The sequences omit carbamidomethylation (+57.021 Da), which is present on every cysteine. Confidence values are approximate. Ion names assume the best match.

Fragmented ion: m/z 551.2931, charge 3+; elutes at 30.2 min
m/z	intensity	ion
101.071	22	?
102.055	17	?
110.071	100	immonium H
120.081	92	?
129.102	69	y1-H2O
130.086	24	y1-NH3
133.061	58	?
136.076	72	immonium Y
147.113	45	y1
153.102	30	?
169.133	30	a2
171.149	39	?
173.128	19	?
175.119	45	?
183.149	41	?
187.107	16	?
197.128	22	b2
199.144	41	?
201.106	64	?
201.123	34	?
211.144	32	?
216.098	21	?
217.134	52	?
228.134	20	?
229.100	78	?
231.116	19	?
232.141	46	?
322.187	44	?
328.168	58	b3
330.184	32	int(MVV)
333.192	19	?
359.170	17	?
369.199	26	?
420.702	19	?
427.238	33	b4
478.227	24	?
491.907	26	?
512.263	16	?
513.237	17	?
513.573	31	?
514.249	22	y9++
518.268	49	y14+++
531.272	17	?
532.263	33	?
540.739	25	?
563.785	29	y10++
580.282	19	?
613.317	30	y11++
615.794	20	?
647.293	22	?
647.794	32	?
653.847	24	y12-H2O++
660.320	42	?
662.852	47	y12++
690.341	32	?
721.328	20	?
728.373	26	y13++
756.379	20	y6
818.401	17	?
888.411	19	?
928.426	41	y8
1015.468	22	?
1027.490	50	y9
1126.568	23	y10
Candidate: VPMVVVVGDHATYHK
ID confidence: 0.99
Close rivals: nothing close
Modifications: none | Molecular formula: C75H118N20O20S | Mass error: +1.4 ppm | Neutral mass: 1650.857 Da

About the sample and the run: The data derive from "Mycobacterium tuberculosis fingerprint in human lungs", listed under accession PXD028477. Species in the dataset: Homo sapiens and Mycobacterium tuberculosis H37Rv. Recorded for this sample: material: exhaled breath condensate; extract: total protein, trypsin digest. Protein cleavage by trypsin. Instrument for these spectra: Q Exactive HF-X.